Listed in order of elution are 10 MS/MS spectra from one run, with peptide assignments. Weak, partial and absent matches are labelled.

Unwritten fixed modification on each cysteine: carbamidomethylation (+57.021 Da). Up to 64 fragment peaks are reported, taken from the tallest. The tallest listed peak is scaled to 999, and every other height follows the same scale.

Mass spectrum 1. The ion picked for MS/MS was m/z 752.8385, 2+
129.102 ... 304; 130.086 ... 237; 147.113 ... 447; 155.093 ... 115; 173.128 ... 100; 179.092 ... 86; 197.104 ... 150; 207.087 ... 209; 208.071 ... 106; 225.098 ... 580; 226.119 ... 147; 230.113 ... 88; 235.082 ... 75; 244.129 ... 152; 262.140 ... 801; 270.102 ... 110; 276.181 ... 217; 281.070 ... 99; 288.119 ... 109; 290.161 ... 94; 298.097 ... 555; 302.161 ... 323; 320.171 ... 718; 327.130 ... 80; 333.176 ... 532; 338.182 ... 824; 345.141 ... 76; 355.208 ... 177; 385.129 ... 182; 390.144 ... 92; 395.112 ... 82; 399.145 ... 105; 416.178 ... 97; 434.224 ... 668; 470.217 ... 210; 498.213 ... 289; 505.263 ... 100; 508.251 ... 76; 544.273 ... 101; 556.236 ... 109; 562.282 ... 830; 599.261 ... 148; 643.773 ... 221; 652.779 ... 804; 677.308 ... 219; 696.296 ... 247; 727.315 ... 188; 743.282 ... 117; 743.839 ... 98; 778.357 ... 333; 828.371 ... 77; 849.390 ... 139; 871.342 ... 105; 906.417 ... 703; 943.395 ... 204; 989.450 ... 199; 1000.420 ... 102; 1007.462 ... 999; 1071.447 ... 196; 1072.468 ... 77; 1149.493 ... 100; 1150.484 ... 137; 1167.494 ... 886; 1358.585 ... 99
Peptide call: LSHCTGATDGATADK
Estimated confidence: high
Close rivals: n/a
Mods: only the fixed ones; Precursor mass error: +0.1 ppm; Intensity explained: 86%; Cleavages seen: 14 of 14
Fragment matches:
mz,ion
1007.462,y11
1167.494,y12
562.282,y6
338.182,b3
652.779,y13^2+
262.140,y2
320.171,b3-H2O
906.417,y10
434.224,y4
225.098,SH internal
298.097,HC internal
333.176,y3
147.113,y1
778.357,y8
129.102,y1-H2O
498.213,b4
696.296,y14^2+
130.086,y1-NH3
643.773,y13-H2O^2+
677.308,y7
470.217,a4
207.087,SH-H2O internal
943.395,b9
989.450,y11-H2O
1071.447,b11
727.315,b7
385.129,SHC internal
244.129,y2-H2O
197.104,SH-CO internal
599.261,b5
849.390,y9
270.102,HC-CO internal
288.119,ATD internal
399.145,HCT internal
1000.420,b10
544.273,y6-H2O
1149.493,y12-H2O
173.128,a2
505.263,y5
743.839,precursor-H2O^2+
390.144,CTGA internal
230.113,TGA internal
828.371,b8
345.141,GATD internal

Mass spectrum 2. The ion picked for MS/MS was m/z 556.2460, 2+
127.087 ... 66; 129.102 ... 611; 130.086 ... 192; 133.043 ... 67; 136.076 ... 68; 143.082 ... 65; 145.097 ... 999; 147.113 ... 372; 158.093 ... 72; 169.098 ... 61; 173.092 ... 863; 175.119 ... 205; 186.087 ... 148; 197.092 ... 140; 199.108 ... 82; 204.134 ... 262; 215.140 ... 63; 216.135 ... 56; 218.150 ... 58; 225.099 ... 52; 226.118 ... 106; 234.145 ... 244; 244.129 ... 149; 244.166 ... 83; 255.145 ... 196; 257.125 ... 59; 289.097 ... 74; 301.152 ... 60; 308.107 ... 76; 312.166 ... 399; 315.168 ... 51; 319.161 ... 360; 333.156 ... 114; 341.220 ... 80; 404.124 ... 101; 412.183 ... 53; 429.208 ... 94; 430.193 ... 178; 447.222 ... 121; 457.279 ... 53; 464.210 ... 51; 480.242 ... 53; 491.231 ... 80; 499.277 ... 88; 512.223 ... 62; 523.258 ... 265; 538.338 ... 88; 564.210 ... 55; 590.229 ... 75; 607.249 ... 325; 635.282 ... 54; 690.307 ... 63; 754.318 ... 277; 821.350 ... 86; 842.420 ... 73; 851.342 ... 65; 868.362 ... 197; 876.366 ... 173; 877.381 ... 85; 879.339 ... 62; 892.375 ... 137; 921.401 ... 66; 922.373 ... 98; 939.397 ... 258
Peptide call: TAANFCQN(deam)GK
Estimated confidence: high
Close rivals: n/a
Mods: deamidation on N8; Precursor mass error: +0.9 ppm; Intensity explained: 65%; Cleavages seen: 8 of 9
Fragment matches:
mz,ion
145.097,a2
173.092,b2
129.102,y1-H2O
147.113,y1
319.161,y3
607.249,y5
754.318,y6
204.134,y2
939.397,y8
868.362,y7
130.086,y1-NH3
430.193,y4-NH3
244.129,b3
186.087,AN internal
447.222,y4
333.156,ANF internal
226.118,b3-H2O
404.124,CQN(deam) internal
922.373,y8-NH3
429.208,y4-H2O
308.107,FC internal
590.229,y5-NH3
289.097,CQ internal
158.093,AN-CO internal
133.043,imm. C(cam)
851.342,y7-NH3
143.082,AA internal
301.152,y3-H2O
257.125,AAN internal
216.135,a3

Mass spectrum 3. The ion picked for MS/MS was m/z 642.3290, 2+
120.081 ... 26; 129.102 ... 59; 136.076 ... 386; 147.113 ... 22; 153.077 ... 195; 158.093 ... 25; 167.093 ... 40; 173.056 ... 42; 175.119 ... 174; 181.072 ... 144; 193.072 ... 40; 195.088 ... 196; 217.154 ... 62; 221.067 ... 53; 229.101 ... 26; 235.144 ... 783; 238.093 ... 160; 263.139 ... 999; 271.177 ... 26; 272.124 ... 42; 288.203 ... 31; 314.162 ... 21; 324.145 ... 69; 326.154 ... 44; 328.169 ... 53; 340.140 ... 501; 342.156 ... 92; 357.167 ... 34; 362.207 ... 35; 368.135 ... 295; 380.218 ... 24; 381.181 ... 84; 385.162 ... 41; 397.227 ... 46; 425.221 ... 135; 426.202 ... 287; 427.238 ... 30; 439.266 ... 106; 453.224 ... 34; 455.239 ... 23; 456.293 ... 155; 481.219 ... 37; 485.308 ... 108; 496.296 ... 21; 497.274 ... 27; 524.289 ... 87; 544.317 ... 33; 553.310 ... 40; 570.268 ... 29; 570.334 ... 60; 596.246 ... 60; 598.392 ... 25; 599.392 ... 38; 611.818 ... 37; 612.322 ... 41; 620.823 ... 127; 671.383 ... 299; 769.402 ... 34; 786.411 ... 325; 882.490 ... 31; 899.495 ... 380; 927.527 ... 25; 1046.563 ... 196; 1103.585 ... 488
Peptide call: (carb)-HGFLDTNPAIR
Estimated confidence: high
Close rivals: n/a
Mods: carbamylation on the N-terminus; Precursor mass error: +1.3 ppm; Intensity explained: 35%; Cleavages seen: 9 of 10
Fragment matches:
mz,ion
1103.585,y10
899.495,y8
786.411,y7
671.383,y6
1046.563,y9
153.077,a1
175.119,y1
238.093,b2
456.293,y4
181.072,b1
439.266,y4-NH3
570.334,y5
385.162,b3
553.310,y5-NH3
357.167,a3
288.203,y2
120.081,imm. F
271.177,y2-NH3
158.093,y1-NH3

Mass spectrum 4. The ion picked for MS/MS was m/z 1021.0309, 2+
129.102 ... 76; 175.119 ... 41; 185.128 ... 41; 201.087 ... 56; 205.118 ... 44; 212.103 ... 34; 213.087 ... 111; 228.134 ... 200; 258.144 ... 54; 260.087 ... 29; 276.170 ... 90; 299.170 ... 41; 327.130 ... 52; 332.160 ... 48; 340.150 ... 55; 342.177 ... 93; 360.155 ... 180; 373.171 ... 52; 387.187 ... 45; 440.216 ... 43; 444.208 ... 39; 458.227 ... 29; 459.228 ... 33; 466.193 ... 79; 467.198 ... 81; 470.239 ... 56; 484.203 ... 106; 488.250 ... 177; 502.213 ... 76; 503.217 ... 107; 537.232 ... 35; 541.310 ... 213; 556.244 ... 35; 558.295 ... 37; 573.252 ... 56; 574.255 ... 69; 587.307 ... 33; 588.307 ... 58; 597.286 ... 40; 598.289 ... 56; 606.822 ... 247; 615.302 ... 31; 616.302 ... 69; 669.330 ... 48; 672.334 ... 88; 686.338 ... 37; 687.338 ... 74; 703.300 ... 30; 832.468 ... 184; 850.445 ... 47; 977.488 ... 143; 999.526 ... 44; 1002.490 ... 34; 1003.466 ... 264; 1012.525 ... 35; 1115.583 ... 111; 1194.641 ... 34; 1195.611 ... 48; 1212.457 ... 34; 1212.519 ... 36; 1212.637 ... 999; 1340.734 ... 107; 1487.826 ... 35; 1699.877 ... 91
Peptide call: (carb)-ALNPDFKPPADYKPPATR
Estimated confidence: high
Close rivals: n/a
Mods: carbamylation on the N-terminus; Precursor mass error: +2.1 ppm; Intensity explained: 57%; Cleavages seen: 9 of 17
Fragment matches:
mz,ion
1212.637,y11
606.822,y11^2+
541.310,y5
228.134,b2
832.468,y7
360.155,PDF internal
488.250,PDFK internal
1115.583,y10
213.087,PD internal
1340.734,y12
342.177,b3
1699.877,y15
276.170,y2
672.334,PPADYK internal
327.130,NPD internal
1195.611,y11-NH3
850.445,y15^2+
440.216,LNPD internal
175.119,y1
558.295,y10^2+
537.232,b5-NH3
212.103,NP internal

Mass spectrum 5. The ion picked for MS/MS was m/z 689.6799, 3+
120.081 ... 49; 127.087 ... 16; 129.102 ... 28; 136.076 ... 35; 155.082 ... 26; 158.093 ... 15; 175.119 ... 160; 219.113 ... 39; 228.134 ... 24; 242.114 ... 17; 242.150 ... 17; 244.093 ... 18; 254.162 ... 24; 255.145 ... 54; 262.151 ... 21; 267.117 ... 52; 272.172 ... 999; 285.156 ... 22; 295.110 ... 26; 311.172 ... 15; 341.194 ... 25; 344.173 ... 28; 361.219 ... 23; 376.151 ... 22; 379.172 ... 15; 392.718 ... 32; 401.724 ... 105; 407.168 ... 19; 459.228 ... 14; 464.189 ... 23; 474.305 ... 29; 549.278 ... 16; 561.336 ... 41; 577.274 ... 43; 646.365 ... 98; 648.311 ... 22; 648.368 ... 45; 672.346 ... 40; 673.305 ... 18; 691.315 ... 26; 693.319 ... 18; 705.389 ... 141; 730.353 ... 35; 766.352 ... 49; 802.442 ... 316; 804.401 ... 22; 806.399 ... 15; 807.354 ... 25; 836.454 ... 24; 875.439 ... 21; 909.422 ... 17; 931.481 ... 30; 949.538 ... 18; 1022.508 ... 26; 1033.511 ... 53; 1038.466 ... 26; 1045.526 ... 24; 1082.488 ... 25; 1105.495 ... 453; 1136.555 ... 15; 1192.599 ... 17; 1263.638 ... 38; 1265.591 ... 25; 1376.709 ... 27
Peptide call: GGIGPDGHIAFNEPGSSLVSR
Estimated confidence: high
Close rivals: n/a
Mods: none; Precursor mass error: -0.1 ppm; Intensity explained: 35%; Cleavages seen: 15 of 20
Fragment matches:
mz,ion
802.442,y8
175.119,y1
705.389,y7
401.724,y8^2+
120.081,imm. F
648.368,y6
561.336,y5
1263.638,y12
392.718,y8-H2O^2+
931.481,y9
474.305,y4
1376.709,y13
691.315,b8
1022.508,b11
1265.591,b13
228.134,b3
1045.526,y10
361.219,y3
285.156,b4
804.401,b9
262.151,y2
875.439,b10
407.168,PDGH internal
673.305,b8-H2O
1192.599,y11
242.114,PGS internal
1136.555,b12
158.093,y1-NH3

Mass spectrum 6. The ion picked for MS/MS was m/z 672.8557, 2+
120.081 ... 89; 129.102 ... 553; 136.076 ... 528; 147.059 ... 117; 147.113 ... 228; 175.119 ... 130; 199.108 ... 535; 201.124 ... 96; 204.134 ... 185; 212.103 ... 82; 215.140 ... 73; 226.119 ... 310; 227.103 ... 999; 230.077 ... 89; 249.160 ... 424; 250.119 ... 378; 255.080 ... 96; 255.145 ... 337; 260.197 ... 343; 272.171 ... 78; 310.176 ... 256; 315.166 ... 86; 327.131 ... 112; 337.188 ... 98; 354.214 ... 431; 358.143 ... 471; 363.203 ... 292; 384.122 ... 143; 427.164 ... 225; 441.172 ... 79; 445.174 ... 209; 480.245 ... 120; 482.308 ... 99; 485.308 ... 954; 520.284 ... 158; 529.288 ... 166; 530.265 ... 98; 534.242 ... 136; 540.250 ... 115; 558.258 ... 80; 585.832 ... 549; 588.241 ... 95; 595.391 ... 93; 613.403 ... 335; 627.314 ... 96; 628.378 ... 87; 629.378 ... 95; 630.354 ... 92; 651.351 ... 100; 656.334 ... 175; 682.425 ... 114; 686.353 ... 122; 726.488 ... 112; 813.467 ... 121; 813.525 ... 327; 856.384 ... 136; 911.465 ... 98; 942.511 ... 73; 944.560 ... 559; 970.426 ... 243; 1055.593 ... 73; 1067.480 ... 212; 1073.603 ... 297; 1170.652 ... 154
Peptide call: (carb)-MPEMSIKPQKI
Estimated confidence: high
Close rivals: n/a
Mods: carbamylation on the N-terminus; Precursor mass error: +2.0 ppm; Intensity explained: 36%; Cleavages seen: 8 of 10
Fragment matches:
mz,ion
485.308,y4
944.560,y8
585.832,y10^2+
358.143,PEM internal
354.214,KPQ internal
260.197,y2
613.403,y5
813.525,y7
1073.603,y9
445.174,PEMS internal
1170.652,y10
686.353,PEMSIK internal
147.059,a1
726.488,y6
482.308,KPQK internal
558.258,PEMSI internal
1055.593,y9-H2O

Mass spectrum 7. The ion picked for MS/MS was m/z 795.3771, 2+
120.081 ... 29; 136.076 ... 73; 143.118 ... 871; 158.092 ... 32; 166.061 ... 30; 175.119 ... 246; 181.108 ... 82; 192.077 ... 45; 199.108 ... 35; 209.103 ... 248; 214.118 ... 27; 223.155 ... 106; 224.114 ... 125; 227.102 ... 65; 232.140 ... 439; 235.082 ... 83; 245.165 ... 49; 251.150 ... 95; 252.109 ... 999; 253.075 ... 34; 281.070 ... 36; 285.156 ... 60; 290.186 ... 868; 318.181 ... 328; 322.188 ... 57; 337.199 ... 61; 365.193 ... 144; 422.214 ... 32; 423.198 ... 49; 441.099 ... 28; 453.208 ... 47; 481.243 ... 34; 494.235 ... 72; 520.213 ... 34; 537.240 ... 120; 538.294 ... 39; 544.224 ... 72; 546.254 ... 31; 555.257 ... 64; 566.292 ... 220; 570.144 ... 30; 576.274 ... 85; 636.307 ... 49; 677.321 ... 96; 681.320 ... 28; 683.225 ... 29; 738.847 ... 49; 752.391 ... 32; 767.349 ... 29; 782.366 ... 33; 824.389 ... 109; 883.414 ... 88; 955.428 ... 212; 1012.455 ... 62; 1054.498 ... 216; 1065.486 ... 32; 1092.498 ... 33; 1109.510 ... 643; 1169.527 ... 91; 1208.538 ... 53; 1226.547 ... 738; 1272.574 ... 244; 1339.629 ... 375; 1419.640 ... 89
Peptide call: (ac)-AHIGDVMFTGTADGR
Estimated confidence: fairly high
Close rivals: n/a
Mods: acetylation on the N-terminus; Precursor mass error: +5.8 ppm; Intensity explained: 30%; Cleavages seen: 11 of 14
Fragment matches:
mz,ion
1226.547,y12
232.140,y2
1339.629,y13
175.119,y1
1054.498,y10
955.428,y9
824.389,y8
677.321,y7
1169.527,y11
576.274,y6
1208.538,y12-H2O
423.198,HIGD internal
738.847,y14^2+
158.092,y1-NH3
120.081,imm. F

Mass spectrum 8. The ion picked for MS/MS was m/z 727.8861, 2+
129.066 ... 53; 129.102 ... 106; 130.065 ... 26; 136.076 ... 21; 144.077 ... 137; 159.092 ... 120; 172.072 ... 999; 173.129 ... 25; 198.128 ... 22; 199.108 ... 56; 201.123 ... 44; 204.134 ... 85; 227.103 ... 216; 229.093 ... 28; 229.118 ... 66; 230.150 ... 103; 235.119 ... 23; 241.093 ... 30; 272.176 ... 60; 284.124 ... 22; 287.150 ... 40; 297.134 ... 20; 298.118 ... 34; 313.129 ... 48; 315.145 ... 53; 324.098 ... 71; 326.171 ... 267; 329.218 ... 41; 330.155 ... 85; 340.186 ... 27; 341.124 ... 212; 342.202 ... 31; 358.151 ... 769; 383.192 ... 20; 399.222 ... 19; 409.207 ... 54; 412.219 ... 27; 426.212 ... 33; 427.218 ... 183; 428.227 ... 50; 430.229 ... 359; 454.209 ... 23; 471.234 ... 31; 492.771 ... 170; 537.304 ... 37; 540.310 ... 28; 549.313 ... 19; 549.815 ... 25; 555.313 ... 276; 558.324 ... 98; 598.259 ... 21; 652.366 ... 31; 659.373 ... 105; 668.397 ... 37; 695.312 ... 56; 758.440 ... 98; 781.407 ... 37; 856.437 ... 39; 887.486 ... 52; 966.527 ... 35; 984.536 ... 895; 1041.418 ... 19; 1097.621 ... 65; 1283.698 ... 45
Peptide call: (carb)-QWLPEVTKPEGK
Estimated confidence: high
Close rivals: n/a
Mods: carbamylation on the N-terminus; Precursor mass error: +0.8 ppm; Intensity explained: 86%; Cleavages seen: 9 of 11
Fragment matches:
mz,ion
172.072,b1
984.536,y9
358.151,b2
430.229,y4
555.313,PEVTK internal
326.171,PEV internal
227.103,PE internal
341.124,b2-NH3
427.218,PEVT internal
492.771,y9^2+
144.077,a1
159.092,imm. W
129.102,y1-H2O
659.373,y6
230.150,TK internal
558.324,y5
758.440,y7
330.155,a2
204.134,y2
229.118,EV internal
1097.621,y10
199.108,PE-CO internal
887.486,y8
1283.698,y11
201.123,VT internal
329.218,VTK internal
966.527,y9-H2O
471.234,b3
652.366,PEVTKP internal
540.310,y5-H2O
412.219,y4-H2O
340.186,LPE internal
173.129,VT-CO internal
549.815,y10^2+ iso1
454.209,b3-NH3
284.124,PEG internal
549.313,y10^2+

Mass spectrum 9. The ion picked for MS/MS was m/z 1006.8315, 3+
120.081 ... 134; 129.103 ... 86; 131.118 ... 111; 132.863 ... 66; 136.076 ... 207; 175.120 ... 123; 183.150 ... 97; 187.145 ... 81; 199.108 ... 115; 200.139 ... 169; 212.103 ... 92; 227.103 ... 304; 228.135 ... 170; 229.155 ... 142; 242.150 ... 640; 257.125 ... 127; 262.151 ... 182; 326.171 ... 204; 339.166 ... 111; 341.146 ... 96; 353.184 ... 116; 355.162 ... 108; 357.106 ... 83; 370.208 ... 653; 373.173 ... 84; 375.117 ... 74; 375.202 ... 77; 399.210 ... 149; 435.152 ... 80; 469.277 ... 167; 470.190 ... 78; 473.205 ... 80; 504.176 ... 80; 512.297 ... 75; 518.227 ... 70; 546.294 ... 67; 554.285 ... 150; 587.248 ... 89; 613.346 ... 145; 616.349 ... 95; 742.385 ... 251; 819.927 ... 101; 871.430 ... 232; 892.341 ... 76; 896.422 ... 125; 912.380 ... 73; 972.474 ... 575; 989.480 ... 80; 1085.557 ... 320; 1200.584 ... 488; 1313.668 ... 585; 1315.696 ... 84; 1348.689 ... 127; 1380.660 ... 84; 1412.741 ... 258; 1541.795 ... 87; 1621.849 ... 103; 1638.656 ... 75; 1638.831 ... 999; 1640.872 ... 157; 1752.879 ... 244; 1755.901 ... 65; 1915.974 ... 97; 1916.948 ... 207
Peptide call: IQQVFDN(deam)GSIYNPEVLDITEETLHSR
Estimated confidence: low
Close rivals: IQQVFDNGSIYNPEVLDITEETLHSR as its M+1 isotope, very low; IQQVFDNGSIYN(deam)PEVLDITEETLHSR, very low
Fragment matches (first sequence):
mz,ion
1638.831,y14
370.208,b3
242.150,b2
1313.668,y11
972.474,y8
1200.584,y10
1085.557,y9
227.103,PE internal
1412.741,y12
742.385,y6
1752.879,y15
871.430,y7
136.076,imm. Y
326.171,PEV internal
262.151,y2
228.135,QV internal
200.139,QV-CO internal
469.277,b4
554.285,PEVLD internal
399.210,y3
613.346,y5
120.081,imm. F
257.125,QQ internal
175.120,y1
353.184,b3-NH3
199.108,PE-CO internal
819.927,y14^2+
1915.974,y16
341.146,NPE internal
616.349,b5
212.103,NP internal
1541.795,y13
373.173,N(deam)GSI internal
1380.660,b12
435.152,FDN(deam)G internal
375.202,QVF internal
512.297,y4
375.117,DN(deam)GS internal

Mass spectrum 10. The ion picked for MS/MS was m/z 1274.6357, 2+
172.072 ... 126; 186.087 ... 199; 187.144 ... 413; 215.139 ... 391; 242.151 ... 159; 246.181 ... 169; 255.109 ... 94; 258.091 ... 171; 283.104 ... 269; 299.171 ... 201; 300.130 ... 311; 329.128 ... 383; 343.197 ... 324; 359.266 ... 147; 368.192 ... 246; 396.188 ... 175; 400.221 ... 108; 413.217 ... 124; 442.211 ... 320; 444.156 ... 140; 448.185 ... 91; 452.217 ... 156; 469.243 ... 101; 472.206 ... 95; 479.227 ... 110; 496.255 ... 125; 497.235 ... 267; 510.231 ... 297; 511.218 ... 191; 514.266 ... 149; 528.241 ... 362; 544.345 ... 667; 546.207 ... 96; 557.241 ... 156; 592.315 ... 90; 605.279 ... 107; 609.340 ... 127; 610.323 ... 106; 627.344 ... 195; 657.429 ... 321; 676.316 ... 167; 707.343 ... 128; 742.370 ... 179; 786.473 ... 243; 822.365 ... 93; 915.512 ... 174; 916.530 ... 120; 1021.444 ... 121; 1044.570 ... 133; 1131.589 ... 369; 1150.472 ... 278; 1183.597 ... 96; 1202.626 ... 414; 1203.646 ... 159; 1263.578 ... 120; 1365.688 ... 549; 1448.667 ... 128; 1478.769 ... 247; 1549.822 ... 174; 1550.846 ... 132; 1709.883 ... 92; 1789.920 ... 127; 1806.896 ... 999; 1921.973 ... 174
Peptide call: TLQGNLDPCALYASEEEIGQLVK
Estimated confidence: high
Close rivals: n/a
Mods: only the fixed ones; Precursor mass error: +1.6 ppm; Intensity explained: 69%; Cleavages seen: 18 of 22
Fragment matches:
mz,ion
1806.896,y16
544.345,y5
1365.688,y12
1202.626,y11
187.144,a2
215.139,b2
329.128,PCA internal
1131.589,y10
343.197,b3
657.429,y6
442.211,PCAL internal
300.130,QGN internal
497.235,b5-NH3
1478.769,y13
786.473,y7
299.171,LQG internal
186.087,QG internal
627.344,b6
742.370,b7
915.512,y8
1549.822,y14
258.091,PC internal
246.181,y2
676.316,PCALYA internal
242.151,LQ internal
514.266,b5
359.266,y3
444.156,DPCA internal
1044.570,y9
609.340,b6-H2O
172.072,GN internal
496.255,b5-H2O
413.217,LQGN internal
400.221,b4
605.279,PCALY internal
610.323,b6-NH3

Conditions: The sample was obtained from Homo sapiens. Sample conditions: clinical group: histologically normal; time: adult; material: monocytes; extract: basic reversed-phase peptide fractionation; method: basic reversed-phase fractionation, LTQ Orbitrap Elite; fraction: 11. The data were collected using HCD fragmentation.